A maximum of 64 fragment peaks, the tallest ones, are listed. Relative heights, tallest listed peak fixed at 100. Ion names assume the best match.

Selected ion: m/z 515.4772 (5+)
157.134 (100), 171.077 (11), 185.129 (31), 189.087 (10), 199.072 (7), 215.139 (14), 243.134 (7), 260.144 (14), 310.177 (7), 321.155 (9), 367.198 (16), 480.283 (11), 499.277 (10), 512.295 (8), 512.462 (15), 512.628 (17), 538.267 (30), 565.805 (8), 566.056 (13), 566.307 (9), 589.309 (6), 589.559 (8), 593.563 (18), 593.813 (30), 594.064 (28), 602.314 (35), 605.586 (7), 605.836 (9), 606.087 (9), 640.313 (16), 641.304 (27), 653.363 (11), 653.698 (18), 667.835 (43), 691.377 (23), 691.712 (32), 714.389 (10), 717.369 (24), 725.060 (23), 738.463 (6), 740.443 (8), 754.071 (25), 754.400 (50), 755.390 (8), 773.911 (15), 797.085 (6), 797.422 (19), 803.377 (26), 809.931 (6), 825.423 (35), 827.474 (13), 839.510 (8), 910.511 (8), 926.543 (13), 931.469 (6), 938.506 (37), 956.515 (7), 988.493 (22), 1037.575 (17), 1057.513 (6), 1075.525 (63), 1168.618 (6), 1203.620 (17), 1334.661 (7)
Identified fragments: y2 +YK at 310.177, y3 +G at 367.198, y4 +L at 480.283, y5 +C[+57.0215] at 640.313, y6 +Y at 803.377, y7 +K at 931.469, y8 +G at 988.493, y9 +S at 1075.525, y9^2 at 538.267, y10 +K at 1203.620, y10^2 at 602.314, y11 +M at 1334.661, y11^2 at 667.835, y12^2 +V at 717.369, y13^2 +L at 773.911, y17^3 at 653.363, y18^3 +N at 691.377, y19^3 +T at 725.060, y20^3 +S at 754.071, y21^3 +E at 797.085, b2 +AL at 185.129, b9 at 956.515, y9-18 at 1057.513, b8-18 at 825.423, b9-18 at 938.506, a2 at 157.134, internal ST-18 at 171.077, internal ST at 189.087, internal LE-28 at 215.139, internal LE at 243.134, internal MK at 260.144, y17^3 isotope at 653.698, y18^3 isotope at 691.712, y20^3 isotope at 754.400
Matches:
1. ALESTNARLALVMKSGKYC[+57.0215]LGYK: very high
Mods: carbamidomethylation on C19 | Precursor mass error: -0.4 ppm | Explained intensity: 69% | Bonds covered: 18 of 22 | Protein match: Large ribosomal subunit protein eL30 (B5RIJ9) | Species: Drosophila melanogaster | Measured neutral mass: 2572.350 Da | Stretches of unproven order: A1-L2, A7-L9, Y22-K23

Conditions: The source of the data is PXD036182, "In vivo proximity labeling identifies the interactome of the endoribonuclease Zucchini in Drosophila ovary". The biological material was derived from Drosophila melanogaster. Sample details: material: ovary; genotype: transgenic Zucchini-TurboID; treatment: bait: Zucchini-TurboID; extract: streptavidin-enriched biotinylated peptides. Proteins were proteolysed with trypsin. Instrument: Orbitrap Eclipse; fragmentation: HCD.